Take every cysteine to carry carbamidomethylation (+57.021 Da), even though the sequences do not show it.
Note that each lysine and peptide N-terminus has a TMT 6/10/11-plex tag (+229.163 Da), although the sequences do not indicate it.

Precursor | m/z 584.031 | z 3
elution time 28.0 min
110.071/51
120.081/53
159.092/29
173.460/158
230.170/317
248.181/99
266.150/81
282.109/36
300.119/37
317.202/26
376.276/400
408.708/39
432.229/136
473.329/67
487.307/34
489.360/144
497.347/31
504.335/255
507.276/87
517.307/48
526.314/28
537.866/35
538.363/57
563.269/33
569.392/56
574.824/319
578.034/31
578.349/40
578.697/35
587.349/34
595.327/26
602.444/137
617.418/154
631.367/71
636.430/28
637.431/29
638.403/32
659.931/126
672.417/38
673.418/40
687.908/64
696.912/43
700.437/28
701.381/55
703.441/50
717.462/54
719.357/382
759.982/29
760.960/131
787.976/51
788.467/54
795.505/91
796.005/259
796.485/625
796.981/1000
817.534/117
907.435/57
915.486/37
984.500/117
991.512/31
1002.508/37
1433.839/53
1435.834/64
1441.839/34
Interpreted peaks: {"cleaved tag": 230.17, "b1": 317.20, "y1": 376.28, "b2": 432.23, "y2": 489.36, "b5++": 517.31, "y5++": 537.87, "b3": 563.27, "b6++": 574.82, "precursor-NH3+++": 578.35, "y3": 602.44, "b7++": 631.37, "y7++": 659.93, "b8++": 687.91}
Best hit: SDMLKDIIK
Chance of being right: 0.99
Lower-ranked matches: none found
Chemical formula: C70[13C]12H143N14[15N]3O21S
Share of listed intensity explained: 27%
Bond coverage: 8 of 8
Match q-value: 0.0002
Protein match: Melanoma-associated antigen D2 (MAGED2, Q9UNF1)
Observed mass: 1749.071 Da
Order taken from the database: none

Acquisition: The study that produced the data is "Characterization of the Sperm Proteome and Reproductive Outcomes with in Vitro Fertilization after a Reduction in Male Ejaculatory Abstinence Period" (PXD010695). The sample was sourced from Homo sapiens. Sample details: material: sperm from semen; clinical group: normal. The peptides come from proteins digested with trypsin. The instrument was Orbitrap Fusion, and the fragmentation method was HCD.